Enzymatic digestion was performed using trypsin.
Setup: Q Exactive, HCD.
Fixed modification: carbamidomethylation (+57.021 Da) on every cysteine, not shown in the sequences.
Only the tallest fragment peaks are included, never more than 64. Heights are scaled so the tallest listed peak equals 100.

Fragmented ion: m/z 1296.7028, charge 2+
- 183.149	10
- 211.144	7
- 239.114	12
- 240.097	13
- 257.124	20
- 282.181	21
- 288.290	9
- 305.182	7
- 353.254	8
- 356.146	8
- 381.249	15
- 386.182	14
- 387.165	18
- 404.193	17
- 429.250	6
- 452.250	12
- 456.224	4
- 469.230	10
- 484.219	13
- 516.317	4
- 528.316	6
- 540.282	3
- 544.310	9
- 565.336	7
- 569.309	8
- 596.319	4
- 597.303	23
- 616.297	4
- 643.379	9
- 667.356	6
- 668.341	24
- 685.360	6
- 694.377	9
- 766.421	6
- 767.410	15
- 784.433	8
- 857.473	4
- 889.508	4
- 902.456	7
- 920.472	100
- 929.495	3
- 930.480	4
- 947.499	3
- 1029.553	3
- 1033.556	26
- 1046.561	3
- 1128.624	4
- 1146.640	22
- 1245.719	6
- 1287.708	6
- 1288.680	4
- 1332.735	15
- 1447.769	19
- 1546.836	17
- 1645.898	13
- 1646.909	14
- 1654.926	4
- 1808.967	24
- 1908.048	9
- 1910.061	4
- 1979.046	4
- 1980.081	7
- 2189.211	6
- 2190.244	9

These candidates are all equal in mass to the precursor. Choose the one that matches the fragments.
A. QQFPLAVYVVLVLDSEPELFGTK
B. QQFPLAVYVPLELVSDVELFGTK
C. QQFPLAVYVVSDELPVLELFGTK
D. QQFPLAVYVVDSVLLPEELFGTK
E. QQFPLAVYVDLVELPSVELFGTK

The peptide is QQFPLAVYVVDSVLLPEELFGTK (D).

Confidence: very high
Annotation:
y8 920.472
y9 1033.556
y16 1808.967
b6-NH3 668.341
b5-NH3 597.303
y10 1146.640
internal-PLA 282.181
b2 257.124
y13 1447.769
b3-NH3 387.165
y14 1546.836
b3 404.193
b7-NH3 767.410
y12 1332.735
internal-PLAV 381.249
y15 M+1 1646.909
b3-H2O 386.182
b2-NH3 240.097
y15 1645.898
b4-NH3 484.219
y4 452.250
b2-H2O 239.114
internal-LPEE 469.230
internal-PL-CO 183.149
y17 1908.048
y6 694.377
internal-PLAVYV 643.379
internal-PLAVY 544.310
internal-PEE 356.146
b7 784.433
y8-H2O 902.456
y5 565.336
internal-PL 211.144
y3 305.182
internal-FPLA 429.250
b6 685.360
b6-H2O 667.356
b7-H2O 766.421
y20 2189.211
y11 1245.719
internal-PEELF 616.297
b15-H2O 1654.926
b8-NH3 930.480
b5-H2O 596.319
b9 1046.561
b8-H2O 929.495
b8 947.499